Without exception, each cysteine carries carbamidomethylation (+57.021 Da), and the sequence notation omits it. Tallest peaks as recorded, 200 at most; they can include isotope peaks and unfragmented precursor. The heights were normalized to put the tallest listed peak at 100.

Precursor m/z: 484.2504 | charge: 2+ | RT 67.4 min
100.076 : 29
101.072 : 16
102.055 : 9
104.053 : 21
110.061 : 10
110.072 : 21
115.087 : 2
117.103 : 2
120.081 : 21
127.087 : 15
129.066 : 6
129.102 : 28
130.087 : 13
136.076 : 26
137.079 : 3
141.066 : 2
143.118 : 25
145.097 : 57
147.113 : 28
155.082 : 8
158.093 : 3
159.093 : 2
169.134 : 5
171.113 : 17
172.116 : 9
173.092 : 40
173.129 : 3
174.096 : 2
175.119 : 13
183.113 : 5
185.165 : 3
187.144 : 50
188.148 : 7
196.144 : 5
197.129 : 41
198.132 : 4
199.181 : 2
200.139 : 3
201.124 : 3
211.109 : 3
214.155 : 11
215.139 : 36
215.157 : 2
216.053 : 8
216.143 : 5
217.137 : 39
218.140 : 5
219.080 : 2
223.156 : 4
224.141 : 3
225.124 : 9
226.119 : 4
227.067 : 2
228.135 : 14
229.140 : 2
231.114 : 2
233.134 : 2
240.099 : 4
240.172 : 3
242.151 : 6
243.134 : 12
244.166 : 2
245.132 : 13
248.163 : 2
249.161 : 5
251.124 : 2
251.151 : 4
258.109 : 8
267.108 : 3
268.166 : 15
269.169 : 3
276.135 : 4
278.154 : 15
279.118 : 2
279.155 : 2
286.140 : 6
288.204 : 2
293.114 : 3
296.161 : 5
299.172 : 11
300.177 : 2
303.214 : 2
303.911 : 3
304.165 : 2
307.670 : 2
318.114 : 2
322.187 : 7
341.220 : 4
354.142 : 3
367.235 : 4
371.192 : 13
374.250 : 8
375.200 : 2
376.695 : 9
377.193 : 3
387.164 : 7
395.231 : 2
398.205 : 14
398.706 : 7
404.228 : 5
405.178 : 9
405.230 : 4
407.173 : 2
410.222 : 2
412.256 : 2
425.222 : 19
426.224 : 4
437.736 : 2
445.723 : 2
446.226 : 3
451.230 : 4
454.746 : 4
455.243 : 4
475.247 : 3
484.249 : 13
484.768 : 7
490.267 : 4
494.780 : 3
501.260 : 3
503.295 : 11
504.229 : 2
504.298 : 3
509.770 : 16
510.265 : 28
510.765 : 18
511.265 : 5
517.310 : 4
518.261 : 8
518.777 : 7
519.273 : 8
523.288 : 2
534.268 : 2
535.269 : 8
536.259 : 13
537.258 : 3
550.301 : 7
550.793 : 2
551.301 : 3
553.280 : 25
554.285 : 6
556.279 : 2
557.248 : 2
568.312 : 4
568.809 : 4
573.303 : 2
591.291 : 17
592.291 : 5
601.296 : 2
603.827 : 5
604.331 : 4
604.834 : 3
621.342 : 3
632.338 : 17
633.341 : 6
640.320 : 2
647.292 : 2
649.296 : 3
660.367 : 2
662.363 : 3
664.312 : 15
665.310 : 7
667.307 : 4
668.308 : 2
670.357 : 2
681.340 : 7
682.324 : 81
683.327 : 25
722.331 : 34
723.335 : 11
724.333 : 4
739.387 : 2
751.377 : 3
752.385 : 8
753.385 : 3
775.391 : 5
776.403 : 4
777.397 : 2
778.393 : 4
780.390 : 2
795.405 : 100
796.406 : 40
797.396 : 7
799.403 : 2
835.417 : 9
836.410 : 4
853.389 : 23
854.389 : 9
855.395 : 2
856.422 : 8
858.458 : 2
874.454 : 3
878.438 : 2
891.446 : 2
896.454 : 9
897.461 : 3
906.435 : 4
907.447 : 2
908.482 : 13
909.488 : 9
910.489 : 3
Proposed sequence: ATIEQFMK
Est. probability: 99%
Alternatives: none found
Modifications: none
Elemental formula: C43H70N10O13S
Monoisotopic mass: 966.4845 Da
Mass error: +1.9 ppm
Intensity explained: 40%
Bond coverage: 7 of 7
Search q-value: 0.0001
Protein: BAG family molecular chaperone regulator 1 (Bag1, Q60739)
Protein positions: 290-297
Measured neutral mass: 966.486 Da
Stretches of unproven order: none
Annotation:
Q immonium: 101.072
E immonium: 102.055
M immonium: 104.053
F immonium: 120.081
y1-H2O: 129.102
y1-NH3: 130.087
a2: 145.097
y1: 147.113
b2-H2O: 155.082
b2: 173.092
b2 M+1: 174.096
b3-H2O: 268.166
b3-H2O M+1: 269.169
y2: 278.154
y2 M+1: 279.155
int IEQ: 371.192
int EQF-H2O: 387.164
y6++: 398.205
y6++ M+1: 398.706
int EQF: 405.178
int QFM: 407.173
y3: 425.222
y3 M+1: 426.224
prec-H2O++: 475.247
prec++: 484.249
int IEQF: 518.261
y4-H2O: 535.269
y4-NH3: 536.259
y4-NH3 M+1: 537.258
y4: 553.280
y4 M+1: 554.285
y5-H2O: 664.312
y5-H2O M+1: 665.310
y5: 682.324
y5 M+1: 683.327
y6-H2O: 777.397
y6: 795.405
y6 M+1: 796.406
y7-H2O: 878.438
y7: 896.454
y7 M+1: 897.461
Likely co-fragmented peptide: IGDMVEFR [z=2] - b2 171.113, y1 175.119, b3 286.140, y2 322.187, y3 451.230, y4 550.301, y5 681.340, y7 853.389

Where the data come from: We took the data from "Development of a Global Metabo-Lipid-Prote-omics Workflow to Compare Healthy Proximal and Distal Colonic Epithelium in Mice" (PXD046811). Sample source (organism): Mus musculus. Conditions of this sample: genotype: wild type; health: healthy. Digest: trypsin. Fragmentation: HCD; instrument: Q Exactive HF-X.